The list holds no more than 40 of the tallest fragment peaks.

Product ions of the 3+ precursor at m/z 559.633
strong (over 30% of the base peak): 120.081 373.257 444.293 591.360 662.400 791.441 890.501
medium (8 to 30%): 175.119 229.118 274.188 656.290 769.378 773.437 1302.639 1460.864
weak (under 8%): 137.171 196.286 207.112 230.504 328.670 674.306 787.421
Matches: {"GATTDDLLVEAFAVVR": "99%"}
Calculated mass: 1675.8781 Da; Explained intensity: 83%; Protein's organism: Bacillus subtilis; Residues whose order the peaks leave open: G1-L7, L8-V9
Fragment ions:
175.12 → y1
274.19 → y2
373.26 → y3
444.29 → y4
591.36 → y5
662.40 → y6
791.44 → y7
674.31 → b7
773.44 → y7-H2O
656.29 → b7-H2O
769.38 → b8-H2O
229.12 → int(DL)
120.08 → immonium F

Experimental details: Organisms in this study: Escherichia coli and Bacillus subtilis subsp. subtilis 6051-HGW. Sample conditions: strain: ATCC 6051; material: cells; medium: Bacillus minimal medium with glucose; treatment: glucose-2-13C labeling; dose: 0% 13C2 glucose (natural abundance). Digestion of the proteins employed trypsin. Spectra were recorded on Q Exactive Plus using HCD fragmentation.